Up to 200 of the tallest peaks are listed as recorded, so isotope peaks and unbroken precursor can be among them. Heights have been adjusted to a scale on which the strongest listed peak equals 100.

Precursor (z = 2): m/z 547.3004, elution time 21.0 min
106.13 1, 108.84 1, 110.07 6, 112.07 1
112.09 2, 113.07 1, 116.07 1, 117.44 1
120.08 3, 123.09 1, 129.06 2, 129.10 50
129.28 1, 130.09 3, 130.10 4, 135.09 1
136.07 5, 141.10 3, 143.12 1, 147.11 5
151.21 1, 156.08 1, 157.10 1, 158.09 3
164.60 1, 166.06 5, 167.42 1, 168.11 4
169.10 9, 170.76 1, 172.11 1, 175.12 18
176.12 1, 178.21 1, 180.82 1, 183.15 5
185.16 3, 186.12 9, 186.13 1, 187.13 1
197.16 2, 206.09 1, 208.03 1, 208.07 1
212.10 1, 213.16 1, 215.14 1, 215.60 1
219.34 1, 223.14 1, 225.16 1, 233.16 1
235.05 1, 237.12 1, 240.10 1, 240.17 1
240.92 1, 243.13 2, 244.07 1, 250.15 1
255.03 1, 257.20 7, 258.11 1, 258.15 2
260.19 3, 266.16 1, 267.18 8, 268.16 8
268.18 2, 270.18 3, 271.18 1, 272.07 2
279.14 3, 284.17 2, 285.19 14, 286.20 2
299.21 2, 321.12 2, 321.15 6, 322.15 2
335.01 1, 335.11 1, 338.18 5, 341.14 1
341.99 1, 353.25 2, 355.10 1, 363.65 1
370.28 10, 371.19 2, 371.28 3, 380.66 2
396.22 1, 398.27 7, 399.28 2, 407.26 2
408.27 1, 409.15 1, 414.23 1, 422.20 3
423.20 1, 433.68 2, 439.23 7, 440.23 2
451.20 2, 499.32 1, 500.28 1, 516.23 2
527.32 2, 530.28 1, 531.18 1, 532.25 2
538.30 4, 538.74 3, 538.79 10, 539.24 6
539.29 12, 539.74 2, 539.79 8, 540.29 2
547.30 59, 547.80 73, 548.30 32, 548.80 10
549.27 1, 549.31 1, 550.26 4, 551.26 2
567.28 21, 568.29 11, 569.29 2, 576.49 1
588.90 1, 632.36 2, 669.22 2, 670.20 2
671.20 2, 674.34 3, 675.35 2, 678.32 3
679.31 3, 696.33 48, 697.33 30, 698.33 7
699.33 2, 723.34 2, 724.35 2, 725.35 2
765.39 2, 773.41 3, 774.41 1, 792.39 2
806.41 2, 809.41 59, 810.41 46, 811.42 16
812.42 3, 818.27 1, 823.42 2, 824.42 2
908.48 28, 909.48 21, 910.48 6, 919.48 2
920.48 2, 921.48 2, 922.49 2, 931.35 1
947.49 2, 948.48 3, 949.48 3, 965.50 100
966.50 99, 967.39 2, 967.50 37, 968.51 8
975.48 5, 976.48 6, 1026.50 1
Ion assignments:
175.12: y1 +R
338.18: y2 +Y
439.23: y3 +T
567.28: y4 +Q
696.33: y5 +E
809.41: y6 +I
908.48: y7 +V
965.50: y8 +G
186.12: b2 +KG
285.19: b3 +V
398.27: b4 +I
527.32: b5 +E
919.48: b8 +QTY
158.09: y1-NH3
321.15: y2-NH3
422.20: y3-NH3
549.27: y4-H2O
550.26: y4-NH3
678.32: y5-H2O
947.49: y8-H2O
948.48: y8-NH3
168.11: b2-H2O
169.10: b2-NH3
267.18: b3-H2O
268.16: b3-NH3
257.20: a3
370.28: a4
499.32: a5
538.30: precursor-H2O++
538.79: precursor-NH3++
547.30: precursor++
129.10: GV-CO internal
157.10: GV internal
185.16: VI-CO internal
213.16: VI internal
215.14: IE-CO internal
240.10: EQ-H2O internal
243.13: IE internal
258.11: EQ internal
270.18: GVI internal
371.19: IEQ internal
112.09: immonium R-NH3
136.07: immonium Y
130.10: GV-CO internal iso1
176.12: y1 iso1
187.13: b2 iso1
268.18: b3-H2O iso1
271.18: GVI internal iso1
286.20: b3 iso1
322.15: y2-NH3 iso1
371.28: a4 iso1
399.28: b4 iso1
423.20: y3-NH3 iso1
440.23: y3 iso1
539.29: precursor-NH3++ iso1
539.79: precursor-NH3++ iso2
540.29: precursor-NH3++ iso3
547.80: precursor++ iso1
548.30: precursor++ iso2
548.80: precursor++ iso3
551.26: y4-NH3 iso1
568.29: y4 iso1
569.29: y4 iso2
697.33: y5 iso1
698.33: y5 iso2
810.41: y6 iso1
811.42: y6 iso2
812.42: y6 iso3
909.48: y7 iso1
910.48: y7 iso2
949.48: y8-NH3 iso1
966.50: y8 iso1
967.50: y8 iso2
968.51: y8 iso3
Ranked matches:
* KGVIEQTYR	high, 99%
Modifications: none | Monoisotopic mass: 1092.5928 Da | Precursor mass error: -5.9 ppm | Matched intensity: 84% | Backbone bonds with an ion: 8 of 8 | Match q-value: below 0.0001 | Organism: Flavobacterium johnsoniae | Precursor neutral mass: 1092.586 Da | Stretches of unproven order: none

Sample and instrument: This sample is of Flavobacterium johnsoniae UW101 origin. The sample: strain: UW101; material: soluble fraction; extract: SDS-PAGE gel bands, trypsin digest. The digesting enzyme was trypsin. Acquired on Orbitrap Fusion Lumos.